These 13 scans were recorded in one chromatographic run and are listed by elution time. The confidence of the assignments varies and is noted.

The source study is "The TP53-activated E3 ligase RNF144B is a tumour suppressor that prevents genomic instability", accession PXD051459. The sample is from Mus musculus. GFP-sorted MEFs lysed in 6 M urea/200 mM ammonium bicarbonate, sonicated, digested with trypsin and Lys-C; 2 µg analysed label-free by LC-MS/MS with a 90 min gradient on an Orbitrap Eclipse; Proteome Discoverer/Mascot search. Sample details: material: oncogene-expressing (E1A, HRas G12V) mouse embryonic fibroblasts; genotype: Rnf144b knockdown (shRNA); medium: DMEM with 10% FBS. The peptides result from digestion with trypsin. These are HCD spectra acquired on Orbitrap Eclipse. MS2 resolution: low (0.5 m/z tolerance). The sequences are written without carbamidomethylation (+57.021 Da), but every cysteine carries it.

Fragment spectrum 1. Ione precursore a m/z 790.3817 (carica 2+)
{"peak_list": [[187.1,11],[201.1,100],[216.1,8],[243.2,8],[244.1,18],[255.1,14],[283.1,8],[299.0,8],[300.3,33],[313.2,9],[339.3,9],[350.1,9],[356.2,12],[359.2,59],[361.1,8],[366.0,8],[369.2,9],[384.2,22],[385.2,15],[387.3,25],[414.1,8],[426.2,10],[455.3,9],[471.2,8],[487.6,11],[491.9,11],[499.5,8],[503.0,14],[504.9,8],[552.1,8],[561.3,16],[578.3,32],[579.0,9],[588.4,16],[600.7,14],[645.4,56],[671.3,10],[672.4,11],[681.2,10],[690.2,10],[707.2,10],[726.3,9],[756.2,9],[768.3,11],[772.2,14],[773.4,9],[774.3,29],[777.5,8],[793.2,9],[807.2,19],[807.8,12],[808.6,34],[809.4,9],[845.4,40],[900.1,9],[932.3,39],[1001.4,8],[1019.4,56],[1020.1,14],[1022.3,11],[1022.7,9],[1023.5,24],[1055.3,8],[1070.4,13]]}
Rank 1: SLVSSSSSAEGTQPSR, probability 99%
Matched peaks: 359.2 y3, 588.4 y5, 645.4 y6, 774.3 y7, 845.4 y8, 932.3 y9, 1019.4 y10, 201.1 b2, 300.3 b3, 387.3 b4, 561.3 b6, 244.1 y2-H2O, 414.1 y8-H2O^2, 1001.4 y10-H2O, 369.2 b4-H2O

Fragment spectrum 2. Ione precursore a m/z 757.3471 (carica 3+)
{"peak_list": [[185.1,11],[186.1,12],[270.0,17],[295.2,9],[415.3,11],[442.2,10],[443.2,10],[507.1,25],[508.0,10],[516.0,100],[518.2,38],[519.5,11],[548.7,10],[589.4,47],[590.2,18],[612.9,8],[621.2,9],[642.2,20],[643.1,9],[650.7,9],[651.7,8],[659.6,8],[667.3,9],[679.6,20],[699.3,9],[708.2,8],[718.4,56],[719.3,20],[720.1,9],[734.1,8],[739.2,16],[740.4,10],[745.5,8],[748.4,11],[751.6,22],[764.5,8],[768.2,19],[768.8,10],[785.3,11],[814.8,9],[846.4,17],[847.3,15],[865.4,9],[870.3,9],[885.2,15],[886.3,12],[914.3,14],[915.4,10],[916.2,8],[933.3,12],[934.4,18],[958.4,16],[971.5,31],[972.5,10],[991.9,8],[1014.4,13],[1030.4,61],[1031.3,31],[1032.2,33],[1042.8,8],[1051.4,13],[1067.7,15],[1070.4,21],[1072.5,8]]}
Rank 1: GLGQADKDEGPGDPSQEAGTQGR, probability 90%
Matched peaks: 518.2 y5, 589.4 y6, 295.2 y6^2, 718.4 y7, 846.4 y8, 933.3 y9, 1030.4 y10, 516.0 y10^2, 971.5 b10, 751.6 precursor-H2O^3, 590.2 y6 iso1, 719.3 y7 iso1, 972.5 b10 iso1, 1031.3 y10 iso1

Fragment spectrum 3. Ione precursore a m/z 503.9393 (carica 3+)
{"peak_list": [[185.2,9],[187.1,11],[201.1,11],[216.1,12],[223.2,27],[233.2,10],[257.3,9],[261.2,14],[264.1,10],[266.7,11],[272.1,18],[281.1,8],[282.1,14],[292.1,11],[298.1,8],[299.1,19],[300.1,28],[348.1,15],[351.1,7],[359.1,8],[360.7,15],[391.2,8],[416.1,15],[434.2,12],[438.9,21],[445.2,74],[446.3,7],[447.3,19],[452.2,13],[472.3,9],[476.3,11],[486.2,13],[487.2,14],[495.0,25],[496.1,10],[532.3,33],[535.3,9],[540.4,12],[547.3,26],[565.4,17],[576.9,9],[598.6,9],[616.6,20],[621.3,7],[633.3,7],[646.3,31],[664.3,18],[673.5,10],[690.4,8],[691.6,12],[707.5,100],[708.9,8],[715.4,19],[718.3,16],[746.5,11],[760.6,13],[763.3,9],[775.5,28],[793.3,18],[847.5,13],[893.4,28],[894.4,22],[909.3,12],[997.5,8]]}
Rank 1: SLDESALCIFILK with an M+1 precursor, probability 80%
Matched peaks: 633.3 y5, 793.3 y6, 201.1 b2, 445.2 b4, 532.3 b5, 438.9 b8^2, 298.1 b3-H2O, 646.3 y11-H2O^2 or y11-NH3^2, 446.3 b4 iso1

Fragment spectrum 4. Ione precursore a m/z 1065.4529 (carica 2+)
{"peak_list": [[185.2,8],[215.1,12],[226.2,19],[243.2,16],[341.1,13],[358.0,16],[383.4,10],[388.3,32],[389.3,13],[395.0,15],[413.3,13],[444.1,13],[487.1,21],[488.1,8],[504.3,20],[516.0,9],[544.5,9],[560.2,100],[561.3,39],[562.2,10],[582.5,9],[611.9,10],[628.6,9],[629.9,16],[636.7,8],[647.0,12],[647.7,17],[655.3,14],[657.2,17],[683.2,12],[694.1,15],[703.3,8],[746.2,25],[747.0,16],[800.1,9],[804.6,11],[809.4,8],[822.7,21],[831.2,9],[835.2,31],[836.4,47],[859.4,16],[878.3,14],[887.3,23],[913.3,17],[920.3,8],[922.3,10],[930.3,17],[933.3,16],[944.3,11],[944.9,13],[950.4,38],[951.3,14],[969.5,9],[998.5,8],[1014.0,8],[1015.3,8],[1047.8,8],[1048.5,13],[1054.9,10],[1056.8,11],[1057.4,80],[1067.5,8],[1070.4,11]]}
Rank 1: NQDECVIALHDCN[Deamidated]GDVNR, probability 90% / NQDECVIALHDCNGDVN[Deamidated]R, probability 5%
The doubt is over which residue is modified.
Matched peaks (top candidate): 388.3 y3, 560.2 y5, 835.2 y7, 950.4 y8, 544.5 y9^2, 636.7 y11^2, 243.2 b2, 358.0 b3, 487.1 b4, 647.0 b5, 746.2 b6, 859.4 b7, 930.3 b8, 657.2 y6-H2O, 933.3 y8-NH3, 1070.4 y9-NH3, 341.1 b3-NH3, 913.3 b8-NH3, 215.1 a2, 1015.3 a9, 1057.4 precursor-NH3^2, 488.1 b4 iso1, 561.3 y5 iso1, 951.3 y8 iso1

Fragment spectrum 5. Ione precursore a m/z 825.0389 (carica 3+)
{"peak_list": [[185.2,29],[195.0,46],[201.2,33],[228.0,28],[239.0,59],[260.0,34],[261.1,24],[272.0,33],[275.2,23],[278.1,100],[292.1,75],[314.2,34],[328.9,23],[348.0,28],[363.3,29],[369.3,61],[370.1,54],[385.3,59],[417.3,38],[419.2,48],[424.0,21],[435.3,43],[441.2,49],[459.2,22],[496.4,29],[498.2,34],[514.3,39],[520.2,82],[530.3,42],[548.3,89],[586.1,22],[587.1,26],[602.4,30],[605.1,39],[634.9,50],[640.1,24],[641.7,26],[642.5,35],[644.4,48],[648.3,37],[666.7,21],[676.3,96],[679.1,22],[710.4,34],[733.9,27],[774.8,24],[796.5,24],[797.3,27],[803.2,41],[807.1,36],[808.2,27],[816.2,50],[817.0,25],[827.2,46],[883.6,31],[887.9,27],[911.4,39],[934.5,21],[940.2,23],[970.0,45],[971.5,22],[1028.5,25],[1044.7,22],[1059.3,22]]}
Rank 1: EGYHQLNAGIEGCCSGIQEPPR with an M+1 precursor, probability 60%
Matched peaks: 272.0 y2, 369.3 y3, 185.2 y3^2, 498.2 y4, 796.5 y7, 883.6 y8, 816.2 y15^2, 459.2 a4

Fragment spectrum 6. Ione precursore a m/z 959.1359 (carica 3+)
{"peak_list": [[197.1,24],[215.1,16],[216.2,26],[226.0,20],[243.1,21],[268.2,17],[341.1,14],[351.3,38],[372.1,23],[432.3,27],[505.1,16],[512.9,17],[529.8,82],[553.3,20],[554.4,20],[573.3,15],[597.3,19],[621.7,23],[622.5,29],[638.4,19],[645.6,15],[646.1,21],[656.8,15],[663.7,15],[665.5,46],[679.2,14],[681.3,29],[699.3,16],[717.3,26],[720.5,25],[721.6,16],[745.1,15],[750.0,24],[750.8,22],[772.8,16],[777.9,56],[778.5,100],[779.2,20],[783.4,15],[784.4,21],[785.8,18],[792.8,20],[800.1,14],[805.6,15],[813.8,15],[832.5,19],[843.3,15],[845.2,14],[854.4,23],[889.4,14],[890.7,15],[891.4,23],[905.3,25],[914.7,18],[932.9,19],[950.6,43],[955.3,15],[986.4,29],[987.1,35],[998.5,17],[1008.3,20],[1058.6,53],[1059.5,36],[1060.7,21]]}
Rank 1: ASSYQQGGGATANPVATAPSPQLSSEIER with an M+1 precursor, probability 55%
Matched peaks: 720.5 y6, 1058.6 y9, 529.8 y9^2, 665.5 b6, 646.1 b14^2, 1059.5 y9 iso1

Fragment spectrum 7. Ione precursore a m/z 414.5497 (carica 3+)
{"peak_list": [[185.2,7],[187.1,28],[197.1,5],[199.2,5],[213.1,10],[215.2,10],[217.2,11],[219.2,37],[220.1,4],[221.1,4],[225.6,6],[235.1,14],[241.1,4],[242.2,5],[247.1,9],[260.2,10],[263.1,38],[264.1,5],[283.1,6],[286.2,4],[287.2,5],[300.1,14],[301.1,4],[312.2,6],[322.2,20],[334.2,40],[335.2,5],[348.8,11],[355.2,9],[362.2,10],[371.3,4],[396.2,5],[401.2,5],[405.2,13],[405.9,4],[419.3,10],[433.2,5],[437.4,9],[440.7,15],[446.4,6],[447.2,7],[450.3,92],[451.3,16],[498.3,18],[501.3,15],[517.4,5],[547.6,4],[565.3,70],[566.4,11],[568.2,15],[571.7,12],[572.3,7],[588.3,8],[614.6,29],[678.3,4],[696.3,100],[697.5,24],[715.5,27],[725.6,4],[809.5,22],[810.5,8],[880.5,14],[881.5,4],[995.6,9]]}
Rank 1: VFDAIMN[Deamidated]FRK, probability 99%
Matched peaks: 450.3 y3, 225.6 y3^2, 565.3 y4, 283.1 y4^2, 696.3 y5, 348.8 y5^2, 809.5 y6, 880.5 y7, 440.7 y7^2, 995.6 y8, 498.3 y8^2, 571.7 y9^2, 247.1 b2, 362.2 b3, 286.2 y2-NH3, 219.2 a2, 334.2 a3, 405.2 y6^2 or a4, 451.3 y3 iso1, 566.4 y4 iso1, 697.5 y5 iso1, 810.5 y6 iso1, 881.5 y7 iso1

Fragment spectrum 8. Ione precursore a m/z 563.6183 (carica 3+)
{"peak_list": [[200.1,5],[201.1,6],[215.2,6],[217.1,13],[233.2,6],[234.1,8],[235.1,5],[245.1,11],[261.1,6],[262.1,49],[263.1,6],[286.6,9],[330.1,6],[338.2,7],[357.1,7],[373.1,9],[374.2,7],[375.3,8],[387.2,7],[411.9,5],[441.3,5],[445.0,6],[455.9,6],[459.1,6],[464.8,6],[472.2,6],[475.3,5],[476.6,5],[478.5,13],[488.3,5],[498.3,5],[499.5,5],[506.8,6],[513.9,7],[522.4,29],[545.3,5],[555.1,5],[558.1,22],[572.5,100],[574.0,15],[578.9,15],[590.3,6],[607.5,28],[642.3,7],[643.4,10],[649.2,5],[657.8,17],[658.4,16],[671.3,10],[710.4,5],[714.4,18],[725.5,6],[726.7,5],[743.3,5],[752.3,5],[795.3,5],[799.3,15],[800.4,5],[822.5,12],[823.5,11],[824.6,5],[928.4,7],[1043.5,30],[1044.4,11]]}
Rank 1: FNLTGLN[Deamidated]EQVPHYR, probability 98%
Matched peaks: 338.2 y2, 475.3 y3, 572.5 y4, 286.6 y4^2, 671.3 y5, 799.3 y6, 928.4 y7, 464.8 y7^2, 1043.5 y8, 522.4 y8^2, 578.9 y9^2, 607.5 y10^2, 657.8 y11^2, 714.4 y12^2, 262.1 b2, 375.3 b3, 245.1 b2-NH3, 234.1 a2, 800.4 y6 iso1, 1044.4 y8 iso1

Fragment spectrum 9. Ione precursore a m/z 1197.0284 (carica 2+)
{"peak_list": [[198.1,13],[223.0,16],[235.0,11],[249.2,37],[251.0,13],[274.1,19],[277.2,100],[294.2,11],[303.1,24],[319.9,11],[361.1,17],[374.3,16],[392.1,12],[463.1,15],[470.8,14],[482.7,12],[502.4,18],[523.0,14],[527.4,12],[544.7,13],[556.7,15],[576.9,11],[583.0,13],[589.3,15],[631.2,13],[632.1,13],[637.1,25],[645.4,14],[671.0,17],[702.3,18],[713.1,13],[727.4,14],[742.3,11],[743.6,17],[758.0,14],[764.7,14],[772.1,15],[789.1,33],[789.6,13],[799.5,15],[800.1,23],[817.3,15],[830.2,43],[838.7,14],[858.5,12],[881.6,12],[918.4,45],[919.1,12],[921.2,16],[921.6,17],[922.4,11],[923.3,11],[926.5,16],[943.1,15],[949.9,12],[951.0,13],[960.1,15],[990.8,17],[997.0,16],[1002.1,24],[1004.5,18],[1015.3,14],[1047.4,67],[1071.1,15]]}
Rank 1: YLYSSADQSSLMEESAEQAQR, probability 99%
Matched peaks: 303.1 y2, 374.3 y3, 502.4 y4, 631.2 y5, 702.3 y6, 789.1 y7, 918.4 y8, 1047.4 y9, 277.2 b2, 527.4 b4, 1015.3 b9, 249.2 a2

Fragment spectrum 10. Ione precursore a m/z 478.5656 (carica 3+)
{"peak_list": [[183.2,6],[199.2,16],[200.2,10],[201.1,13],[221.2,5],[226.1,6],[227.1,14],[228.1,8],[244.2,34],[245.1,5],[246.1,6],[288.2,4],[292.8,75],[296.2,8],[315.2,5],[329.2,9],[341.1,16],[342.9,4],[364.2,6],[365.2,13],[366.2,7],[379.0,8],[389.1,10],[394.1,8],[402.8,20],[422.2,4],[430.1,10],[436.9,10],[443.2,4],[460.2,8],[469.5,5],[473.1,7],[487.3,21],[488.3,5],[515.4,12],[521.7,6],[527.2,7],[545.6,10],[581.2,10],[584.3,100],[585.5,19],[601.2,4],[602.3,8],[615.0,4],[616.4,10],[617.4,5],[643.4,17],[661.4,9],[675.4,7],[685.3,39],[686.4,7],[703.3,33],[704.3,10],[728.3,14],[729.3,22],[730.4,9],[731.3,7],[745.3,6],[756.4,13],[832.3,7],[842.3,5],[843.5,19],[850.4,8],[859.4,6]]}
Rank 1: KWDN[Deamidated]GTFPGWPK, probability 90%
Matched peaks: 244.2 y2, 487.3 y4, 584.3 y5, 292.8 y5^2, 315.2 b2, 602.3 b5, 703.3 b6, 850.4 b7, 226.1 y2-H2O, 227.1 y2-NH3, 527.2 b4-H2O, 685.3 b6-H2O, 430.1 b3 or y3, 488.3 y4 iso1, 686.4 b6-H2O iso1, 704.3 b6 iso1

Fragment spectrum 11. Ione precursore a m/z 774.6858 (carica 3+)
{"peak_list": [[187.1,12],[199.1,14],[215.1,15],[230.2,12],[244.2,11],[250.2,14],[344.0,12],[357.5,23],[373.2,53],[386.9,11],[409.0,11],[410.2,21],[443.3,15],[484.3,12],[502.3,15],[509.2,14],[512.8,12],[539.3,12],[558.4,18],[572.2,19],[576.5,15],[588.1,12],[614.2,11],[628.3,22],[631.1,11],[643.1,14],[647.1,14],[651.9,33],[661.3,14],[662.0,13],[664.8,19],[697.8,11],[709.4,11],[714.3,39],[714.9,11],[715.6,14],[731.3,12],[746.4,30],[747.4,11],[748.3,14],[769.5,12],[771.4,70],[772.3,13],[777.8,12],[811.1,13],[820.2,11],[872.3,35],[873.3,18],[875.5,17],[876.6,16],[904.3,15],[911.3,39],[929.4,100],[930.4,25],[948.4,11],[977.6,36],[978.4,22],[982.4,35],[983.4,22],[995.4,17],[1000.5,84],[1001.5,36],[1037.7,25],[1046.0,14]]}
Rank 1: VDPTYGLESSCIAGTGPDEPEK, probability 99%
Matched peaks: 373.2 y3, 502.3 y4, 714.3 y6, 771.4 y7, 872.3 y8, 929.4 y9, 1000.5 y10, 215.1 b2, 746.4 b7, 875.5 b8, 662.0 b12^2, 697.8 b13^2, 911.3 b18^2, 982.4 y10-H2O, 187.1 a2 or y3^2, 747.4 b7 iso1, 772.3 y7 iso1, 873.3 y8 iso1, 930.4 y9 iso1, 983.4 y10-H2O iso1, 1001.5 y10 iso1

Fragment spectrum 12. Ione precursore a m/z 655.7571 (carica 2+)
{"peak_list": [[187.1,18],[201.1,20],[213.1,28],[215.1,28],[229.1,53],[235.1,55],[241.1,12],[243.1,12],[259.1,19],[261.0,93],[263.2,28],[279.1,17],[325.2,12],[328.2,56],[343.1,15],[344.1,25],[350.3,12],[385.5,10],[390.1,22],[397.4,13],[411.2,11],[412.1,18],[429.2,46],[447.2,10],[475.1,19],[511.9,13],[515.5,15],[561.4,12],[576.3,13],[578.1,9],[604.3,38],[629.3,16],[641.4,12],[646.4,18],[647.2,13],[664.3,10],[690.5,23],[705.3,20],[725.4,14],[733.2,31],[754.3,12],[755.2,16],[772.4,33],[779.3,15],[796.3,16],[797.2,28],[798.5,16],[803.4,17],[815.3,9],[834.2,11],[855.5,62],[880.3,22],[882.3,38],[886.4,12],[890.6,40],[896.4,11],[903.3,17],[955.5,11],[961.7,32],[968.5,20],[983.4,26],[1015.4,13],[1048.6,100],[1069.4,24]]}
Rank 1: NNVTPDMMEEM, probability 99%
Matched peaks: 279.1 y2, 882.3 y7, 983.4 y8, 229.1 b2, 328.2 b3, 429.2 b4, 641.4 b6, 772.4 b7, 903.3 b8, 411.2 b4-H2O, 412.1 b4-NH3, 754.3 b7-H2O, 886.4 b8-NH3, 1015.4 b9-NH3, 201.1 a2

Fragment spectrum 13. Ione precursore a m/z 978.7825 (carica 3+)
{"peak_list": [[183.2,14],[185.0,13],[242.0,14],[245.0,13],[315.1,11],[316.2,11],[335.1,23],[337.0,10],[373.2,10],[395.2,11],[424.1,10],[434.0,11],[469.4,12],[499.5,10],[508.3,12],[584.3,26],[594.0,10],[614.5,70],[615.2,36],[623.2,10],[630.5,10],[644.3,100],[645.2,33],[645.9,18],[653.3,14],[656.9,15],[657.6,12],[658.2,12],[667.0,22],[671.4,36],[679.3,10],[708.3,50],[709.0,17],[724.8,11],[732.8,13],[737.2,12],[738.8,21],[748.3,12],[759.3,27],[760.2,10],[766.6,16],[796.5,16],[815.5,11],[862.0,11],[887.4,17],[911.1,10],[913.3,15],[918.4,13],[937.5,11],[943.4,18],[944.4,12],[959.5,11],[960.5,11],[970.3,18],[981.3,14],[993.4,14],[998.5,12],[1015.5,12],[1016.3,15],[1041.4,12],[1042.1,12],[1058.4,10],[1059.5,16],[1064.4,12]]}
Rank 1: EEHVTAFEDEGSYVIPDQQDPLVCR with an M+1 precursor, probability 99%
Matched peaks: 335.1 y2, 644.3 y5, 759.3 y6, 887.4 y7, 1015.5 y8, 508.3 y8^2, 614.5 y10^2, 943.4 b8, 1058.4 b9, 748.3 b13^2, 738.8 b13-H2O^2, 645.2 y5 iso1, 760.2 y6 iso1, 944.4 b8 iso1